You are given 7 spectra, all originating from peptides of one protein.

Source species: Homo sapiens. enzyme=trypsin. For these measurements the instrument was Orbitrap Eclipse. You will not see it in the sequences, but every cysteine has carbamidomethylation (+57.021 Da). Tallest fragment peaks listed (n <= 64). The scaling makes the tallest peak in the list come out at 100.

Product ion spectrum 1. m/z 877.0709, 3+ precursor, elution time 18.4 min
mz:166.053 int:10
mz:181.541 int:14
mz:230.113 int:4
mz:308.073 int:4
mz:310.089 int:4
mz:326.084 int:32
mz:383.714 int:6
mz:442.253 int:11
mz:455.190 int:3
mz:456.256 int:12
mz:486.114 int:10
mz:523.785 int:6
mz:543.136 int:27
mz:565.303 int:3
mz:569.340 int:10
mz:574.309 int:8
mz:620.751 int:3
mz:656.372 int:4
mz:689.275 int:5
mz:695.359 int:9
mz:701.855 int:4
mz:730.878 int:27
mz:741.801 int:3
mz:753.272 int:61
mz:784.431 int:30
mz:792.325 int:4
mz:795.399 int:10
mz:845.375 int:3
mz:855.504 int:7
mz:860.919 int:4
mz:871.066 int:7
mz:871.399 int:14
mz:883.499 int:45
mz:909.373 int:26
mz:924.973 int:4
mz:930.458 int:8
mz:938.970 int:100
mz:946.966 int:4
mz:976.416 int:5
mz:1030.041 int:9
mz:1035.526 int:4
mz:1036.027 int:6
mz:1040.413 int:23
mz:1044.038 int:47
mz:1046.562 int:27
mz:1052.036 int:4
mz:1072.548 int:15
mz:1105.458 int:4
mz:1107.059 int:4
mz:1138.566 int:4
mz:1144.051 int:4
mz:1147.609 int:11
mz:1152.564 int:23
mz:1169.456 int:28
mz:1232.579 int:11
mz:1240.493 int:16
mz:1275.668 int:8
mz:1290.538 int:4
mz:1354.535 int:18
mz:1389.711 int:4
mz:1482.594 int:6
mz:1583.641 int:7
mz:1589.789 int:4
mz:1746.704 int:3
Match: RIADISQVYTQNAEMRPLGCCM[Oxidation]
Posterior probability: 0.99
Fragment matches:
mz,ion
166.053,y1
230.113,int TQ
308.073,y2-H2O
326.084,y2
383.714,b7-H2O++
442.253,b8++
455.190,y7++
456.256,b4
486.114,y3
523.785,b9++
543.136,y4
565.303,b10-H2O++
569.340,b5
574.309,b10++
620.751,y10++
656.372,b6
689.275,y6-CH4SO
695.359,b12++
730.878,b13++
741.801,y12++
753.272,y6
784.431,b7
792.325,y13++
795.399,b14++
845.375,y7-CH4SO
855.504,a8
860.919,b15++
871.066,parent-H2O+++
871.399,parent-NH3+++
883.499,b8
909.373,y7
930.458,b16-NH3++
938.970,b16++
976.416,y8-CH4SO
1035.526,b18-NH3++
1036.027,b18-NH3++ isotope
1040.413,y8
1044.038,b18++
1046.562,b9
1072.548,b19++
1105.458,y9-CH4SO
1144.051,b20-NH3++
1147.609,b10
1152.564,b20++
1169.456,y9
1232.579,b21++
1240.493,y10
1275.668,b11
1290.538,y11-CH4SO
1354.535,y11
1389.711,b12
1482.594,y12
1583.641,y13
1589.789,b14
1746.704,y14

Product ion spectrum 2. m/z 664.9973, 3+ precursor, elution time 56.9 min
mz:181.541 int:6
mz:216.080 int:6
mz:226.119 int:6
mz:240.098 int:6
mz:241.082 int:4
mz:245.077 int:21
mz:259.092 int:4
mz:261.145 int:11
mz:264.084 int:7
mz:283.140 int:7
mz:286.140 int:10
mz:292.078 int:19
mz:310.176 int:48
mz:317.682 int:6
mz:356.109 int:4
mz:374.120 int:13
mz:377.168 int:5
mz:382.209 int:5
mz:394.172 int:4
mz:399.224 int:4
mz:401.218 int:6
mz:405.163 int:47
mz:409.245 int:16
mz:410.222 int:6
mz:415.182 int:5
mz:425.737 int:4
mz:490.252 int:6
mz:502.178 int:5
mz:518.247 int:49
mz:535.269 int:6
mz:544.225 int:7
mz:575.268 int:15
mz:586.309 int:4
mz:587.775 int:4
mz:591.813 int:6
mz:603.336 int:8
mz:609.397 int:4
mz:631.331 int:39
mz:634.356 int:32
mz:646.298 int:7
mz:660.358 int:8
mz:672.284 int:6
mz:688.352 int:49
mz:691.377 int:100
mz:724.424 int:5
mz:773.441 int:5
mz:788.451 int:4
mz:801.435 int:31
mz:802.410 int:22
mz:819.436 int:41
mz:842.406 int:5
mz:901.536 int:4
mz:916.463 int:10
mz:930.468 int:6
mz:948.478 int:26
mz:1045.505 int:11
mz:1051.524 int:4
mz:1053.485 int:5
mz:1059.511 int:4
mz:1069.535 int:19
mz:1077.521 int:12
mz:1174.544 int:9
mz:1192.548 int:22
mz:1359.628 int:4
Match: CMILIGIDEEQGPQVYK
Posterior probability: 0.99
Fragment matches:
mz,ion
226.119,int PQ
241.082,int EE-H2O
245.077,int DE
259.092,int EE
264.084,a2
283.140,int QGP
286.140,int GID
292.078,b2
310.176,y2
317.682,y5++
356.109,int DEE-H2O
374.120,int DEE
377.168,a3
382.209,int GPQV
399.224,int IGID
405.163,b3
409.245,y3
410.222,y7++
415.182,int GIDE
490.252,a4
502.178,int DEEQ
518.247,b4
587.775,y10-H2O++
603.336,a5
631.331,b5
634.356,y5
660.358,a6
688.352,b6
691.377,y6
773.441,a7
801.435,b7
802.410,y7-NH3
819.436,y7
916.463,b8
930.468,y8-H2O
948.478,y8
1045.505,b9
1059.511,y9-H2O
1077.521,y9
1174.544,b10
1192.548,y10
1359.628,b12

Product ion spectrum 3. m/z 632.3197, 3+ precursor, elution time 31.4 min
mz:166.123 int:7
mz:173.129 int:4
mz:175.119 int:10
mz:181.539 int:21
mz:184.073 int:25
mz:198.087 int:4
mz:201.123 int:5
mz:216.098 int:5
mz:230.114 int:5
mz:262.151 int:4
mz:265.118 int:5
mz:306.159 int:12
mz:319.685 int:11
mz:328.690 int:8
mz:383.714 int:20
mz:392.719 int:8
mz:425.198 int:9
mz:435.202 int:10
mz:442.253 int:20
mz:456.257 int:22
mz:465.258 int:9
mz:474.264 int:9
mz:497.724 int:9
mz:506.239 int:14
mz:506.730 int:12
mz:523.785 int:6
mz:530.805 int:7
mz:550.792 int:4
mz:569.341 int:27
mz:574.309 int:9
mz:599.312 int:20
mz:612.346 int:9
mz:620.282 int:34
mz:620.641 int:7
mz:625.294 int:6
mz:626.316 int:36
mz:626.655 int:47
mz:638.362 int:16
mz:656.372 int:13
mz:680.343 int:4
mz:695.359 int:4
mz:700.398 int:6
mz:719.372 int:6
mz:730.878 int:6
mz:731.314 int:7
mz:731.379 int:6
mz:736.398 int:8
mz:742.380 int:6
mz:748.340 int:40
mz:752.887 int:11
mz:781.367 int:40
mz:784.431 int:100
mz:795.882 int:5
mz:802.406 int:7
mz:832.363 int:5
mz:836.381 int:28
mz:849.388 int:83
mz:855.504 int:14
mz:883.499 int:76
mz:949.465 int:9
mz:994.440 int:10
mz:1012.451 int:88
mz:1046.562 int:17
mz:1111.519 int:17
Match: RIADISQVYTQNAEMR
Posterior probability: 0.99
Fragment matches:
mz,ion
173.129,int IS-CO
175.119,y1
198.087,int SQ-H2O
201.123,int IS
216.098,int SQ
230.114,int TQ
265.118,int YT
306.159,y2
319.685,b6-H2O++
328.690,b6++
383.714,b7-H2O++
392.719,b7++
425.198,y7++
435.202,y3
442.253,b8++
456.257,b4
497.724,y8-H2O++
506.239,y4
506.730,y8++
523.785,b9++
569.341,b5
574.309,b10++
620.282,y5
626.316,parent-H2O+++
626.655,parent-H2O+++ isotope
638.362,b6-H2O
656.372,b6
695.359,b12++
730.878,b13++
731.314,y6-NH3
731.379,b13++ isotope
748.340,y6
784.431,b7
832.363,y7-NH3
849.388,y7
855.504,a8
883.499,b8
994.440,y8-H2O
1012.451,y8
1046.562,b9
1111.519,y9

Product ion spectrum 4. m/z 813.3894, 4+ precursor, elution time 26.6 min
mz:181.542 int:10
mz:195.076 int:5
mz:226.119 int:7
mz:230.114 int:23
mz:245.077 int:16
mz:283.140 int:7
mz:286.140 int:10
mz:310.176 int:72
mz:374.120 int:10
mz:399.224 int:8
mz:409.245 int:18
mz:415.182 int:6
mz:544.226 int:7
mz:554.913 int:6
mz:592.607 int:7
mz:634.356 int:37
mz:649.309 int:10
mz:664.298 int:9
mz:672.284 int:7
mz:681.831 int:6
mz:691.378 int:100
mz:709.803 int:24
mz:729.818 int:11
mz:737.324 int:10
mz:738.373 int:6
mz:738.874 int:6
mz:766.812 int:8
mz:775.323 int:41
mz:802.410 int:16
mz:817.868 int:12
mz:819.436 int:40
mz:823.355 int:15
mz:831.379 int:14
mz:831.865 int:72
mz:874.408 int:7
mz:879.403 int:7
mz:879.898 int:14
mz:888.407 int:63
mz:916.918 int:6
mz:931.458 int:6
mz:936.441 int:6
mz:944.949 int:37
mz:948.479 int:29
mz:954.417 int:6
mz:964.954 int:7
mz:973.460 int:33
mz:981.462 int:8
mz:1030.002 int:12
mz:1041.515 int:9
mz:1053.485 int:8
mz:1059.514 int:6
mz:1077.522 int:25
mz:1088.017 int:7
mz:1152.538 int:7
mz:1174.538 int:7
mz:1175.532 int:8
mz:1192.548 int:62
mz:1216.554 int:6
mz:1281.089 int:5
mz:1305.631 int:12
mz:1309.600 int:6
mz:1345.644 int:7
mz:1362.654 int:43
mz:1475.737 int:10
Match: TQNAEMRPLGCCMILIGIDEEQGPQVYK
Posterior probability: 0.99
Fragment matches:
mz,ion
226.119,int PQ
230.114,b2
245.077,int DE
283.140,int QGP
286.140,int GID
310.176,y2
374.120,int DEE
399.224,int IGID
409.245,y3
415.182,int GIDE
634.356,y5
681.831,y12++
691.378,y6
709.803,b12++
738.373,y13++
738.874,y13++ isotope
766.812,b13-NH3++
775.323,b13++
802.410,y7-NH3
819.436,y7
823.355,b14-NH3++
831.379,b7
831.865,b14++
879.403,b15-H2O++
879.898,b15-NH3++
888.407,b15++
931.458,y8-NH3
936.441,b16-NH3++
944.949,b16++
948.479,y8
964.954,b17-NH3++
973.460,b17++
1030.002,b18++
1041.515,b9
1059.514,y9-H2O
1077.522,y9
1174.538,y10-H2O
1175.532,y10-NH3
1192.548,y10
1216.554,b21++
1305.631,y11
1362.654,y12
1475.737,y13

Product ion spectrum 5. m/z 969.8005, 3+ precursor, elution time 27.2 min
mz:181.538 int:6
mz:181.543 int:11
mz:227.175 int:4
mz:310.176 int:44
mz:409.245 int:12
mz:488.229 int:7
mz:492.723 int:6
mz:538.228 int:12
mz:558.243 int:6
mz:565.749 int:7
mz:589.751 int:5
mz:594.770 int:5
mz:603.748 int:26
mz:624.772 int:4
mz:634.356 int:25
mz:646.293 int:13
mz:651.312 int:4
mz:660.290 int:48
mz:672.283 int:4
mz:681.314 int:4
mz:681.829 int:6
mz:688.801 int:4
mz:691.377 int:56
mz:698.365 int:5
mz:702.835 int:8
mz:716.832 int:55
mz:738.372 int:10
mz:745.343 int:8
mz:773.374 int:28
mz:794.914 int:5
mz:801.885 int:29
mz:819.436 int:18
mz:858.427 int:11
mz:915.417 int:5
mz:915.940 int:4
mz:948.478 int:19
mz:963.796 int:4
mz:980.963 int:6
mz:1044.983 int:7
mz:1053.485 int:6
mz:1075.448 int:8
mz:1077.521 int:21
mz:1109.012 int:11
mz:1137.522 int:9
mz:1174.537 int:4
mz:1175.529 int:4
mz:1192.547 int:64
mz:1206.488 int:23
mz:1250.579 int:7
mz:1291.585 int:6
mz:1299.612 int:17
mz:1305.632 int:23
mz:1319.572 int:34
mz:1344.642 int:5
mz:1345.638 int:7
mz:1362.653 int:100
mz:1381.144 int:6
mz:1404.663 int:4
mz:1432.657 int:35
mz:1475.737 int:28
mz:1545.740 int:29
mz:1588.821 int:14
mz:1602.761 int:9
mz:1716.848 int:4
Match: AEMRPLGCCMILIGIDEEQGPQVYK
Posterior probability: 0.99
Fragment matches:
mz,ion
227.175,int IL
310.176,y2
409.245,y3
488.229,b4
538.228,b9++
603.748,b10++
634.356,y5
660.290,b11++
681.829,y12++
691.377,y6
698.365,b6
716.832,b12++
738.372,y13++
773.374,b13++
794.914,y14++
801.885,b14++
819.436,y7
858.427,b15++
915.417,b8
915.940,b16++
948.478,y8
963.796,parent-H2O+++
1044.983,b18++
1075.448,b9
1077.521,y9
1109.012,b19++
1137.522,b20++
1174.537,y10-H2O
1175.529,y10-NH3
1192.547,y10
1206.488,b10
1291.585,a11
1299.612,b23++
1305.632,y11
1319.572,b11
1344.642,y12-H2O
1345.638,y12-NH3
1362.653,y12
1381.144,b24++
1404.663,a12
1432.657,b12
1475.737,y13
1545.740,b13
1588.821,y14
1602.761,b14

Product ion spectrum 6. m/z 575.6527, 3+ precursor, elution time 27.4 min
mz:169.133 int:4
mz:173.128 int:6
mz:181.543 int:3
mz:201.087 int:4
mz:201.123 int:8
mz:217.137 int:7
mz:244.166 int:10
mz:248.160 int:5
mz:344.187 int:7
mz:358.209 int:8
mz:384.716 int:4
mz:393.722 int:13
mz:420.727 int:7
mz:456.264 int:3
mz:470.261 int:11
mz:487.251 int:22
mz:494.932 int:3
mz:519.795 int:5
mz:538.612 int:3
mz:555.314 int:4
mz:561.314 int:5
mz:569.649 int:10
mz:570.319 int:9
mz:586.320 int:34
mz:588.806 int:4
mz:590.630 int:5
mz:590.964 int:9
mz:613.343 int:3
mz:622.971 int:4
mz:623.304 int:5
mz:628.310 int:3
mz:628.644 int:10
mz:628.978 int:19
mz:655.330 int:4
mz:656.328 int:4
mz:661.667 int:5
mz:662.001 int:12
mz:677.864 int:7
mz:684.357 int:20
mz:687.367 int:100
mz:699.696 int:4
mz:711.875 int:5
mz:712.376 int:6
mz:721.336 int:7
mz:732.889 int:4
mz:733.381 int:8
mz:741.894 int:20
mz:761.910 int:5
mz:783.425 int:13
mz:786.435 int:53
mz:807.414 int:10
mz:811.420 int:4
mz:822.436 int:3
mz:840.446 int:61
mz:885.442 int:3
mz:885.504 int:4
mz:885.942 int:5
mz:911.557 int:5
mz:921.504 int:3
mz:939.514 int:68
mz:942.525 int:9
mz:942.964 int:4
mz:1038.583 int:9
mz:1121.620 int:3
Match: KPSEIEVGVVTVENPK
Posterior probability: 0.99
Fragment matches:
mz,ion
173.128,int VT-CO
201.123,int VT
244.166,y2
344.187,y6++
358.209,y3
384.716,y7-H2O++
393.722,y7++
420.727,b8++
470.261,b9++
487.251,y4
519.795,b10++
555.314,b5
561.314,b11-H2O++
569.649,parent-H2O+++
570.319,b11++
586.320,y5
655.330,int PSEIEV
684.357,b6
687.367,y6
732.889,b14-NH3++
741.894,y14-NH3++
783.425,b7
786.435,y7
822.436,b8-H2O
840.446,b8
885.504,y8
921.504,b9-H2O
939.514,b9
942.525,y9
1038.583,b10
1121.620,b11-H2O

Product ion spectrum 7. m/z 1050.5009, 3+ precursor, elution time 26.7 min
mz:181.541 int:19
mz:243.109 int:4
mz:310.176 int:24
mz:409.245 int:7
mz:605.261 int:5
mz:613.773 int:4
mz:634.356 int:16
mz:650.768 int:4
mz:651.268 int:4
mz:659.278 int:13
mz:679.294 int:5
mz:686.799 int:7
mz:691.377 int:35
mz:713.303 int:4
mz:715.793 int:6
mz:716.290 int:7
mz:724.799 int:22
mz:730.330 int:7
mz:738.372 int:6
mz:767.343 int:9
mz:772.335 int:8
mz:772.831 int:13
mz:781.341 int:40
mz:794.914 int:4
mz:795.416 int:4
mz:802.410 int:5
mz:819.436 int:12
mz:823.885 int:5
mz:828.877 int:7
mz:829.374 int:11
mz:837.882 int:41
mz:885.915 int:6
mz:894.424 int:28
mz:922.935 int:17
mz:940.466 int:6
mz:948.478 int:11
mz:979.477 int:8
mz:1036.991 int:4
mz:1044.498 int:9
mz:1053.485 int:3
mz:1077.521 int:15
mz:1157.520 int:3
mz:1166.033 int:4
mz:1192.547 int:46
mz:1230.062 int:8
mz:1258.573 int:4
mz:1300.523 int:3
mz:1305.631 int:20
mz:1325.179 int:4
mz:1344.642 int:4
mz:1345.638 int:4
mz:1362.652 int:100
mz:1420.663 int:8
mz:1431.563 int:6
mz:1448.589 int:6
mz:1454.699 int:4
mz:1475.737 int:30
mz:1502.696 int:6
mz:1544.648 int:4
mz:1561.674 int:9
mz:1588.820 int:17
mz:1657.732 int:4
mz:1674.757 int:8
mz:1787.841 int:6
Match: QNAEMRPLGCCMILIGIDEEQGPQVYK
Posterior probability: 0.99
Fragment matches:
mz,ion
243.109,b2
310.176,y2
409.245,y3
634.356,y5
650.768,b11-NH3++
651.268,b11-NH3++ isotope
659.278,b11++
691.377,y6
713.303,b6-NH3
715.793,b12-H2O++
716.290,b12-NH3++
724.799,b12++
730.330,b6
738.372,y13++
772.335,b13-H2O++
772.831,b13-NH3++
781.341,b13++
794.914,y14++
795.416,y14++ isotope
802.410,y7-NH3
819.436,y7
828.877,b14-H2O++
829.374,b14-NH3++
837.882,b14++
885.915,b15-NH3++
894.424,b15++
922.935,b16++
940.466,b8
948.478,y8
979.477,b17++
1036.991,b18++
1044.498,parent-H2O+++
1077.521,y9
1157.520,b10
1166.033,b20++
1192.547,y10
1230.062,b21++
1258.573,b22++
1300.523,b11-NH3
1305.631,y11
1344.642,y12-H2O
1345.638,y12-NH3
1362.652,y12
1420.663,b25++
1431.563,b12-NH3
1448.589,b12
1475.737,y13
1502.696,y26-NH3++
1544.648,b13-NH3
1561.674,b13
1588.820,y14
1657.732,b14-NH3
1674.757,b14
1787.841,b15

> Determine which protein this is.
Proteasome subunit alpha type-6 (PSMA6, P60900).

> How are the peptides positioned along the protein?
RIADISQVYTQNAEMR (117-132), RIADISQVYTQNAEMRPLGCCM (117-138), TQNAEMRPLGCCMILIGIDEEQGPQVYK (126-153), QNAEMRPLGCCMILIGIDEEQGPQVYK (127-153), AEMRPLGCCMILIGIDEEQGPQVYK (129-153), CMILIGIDEEQGPQVYK (137-153), KPSEIEVGVVTVENPK (211-226).

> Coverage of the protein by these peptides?
The protein has 246 residues and they cover 53 of them (22%).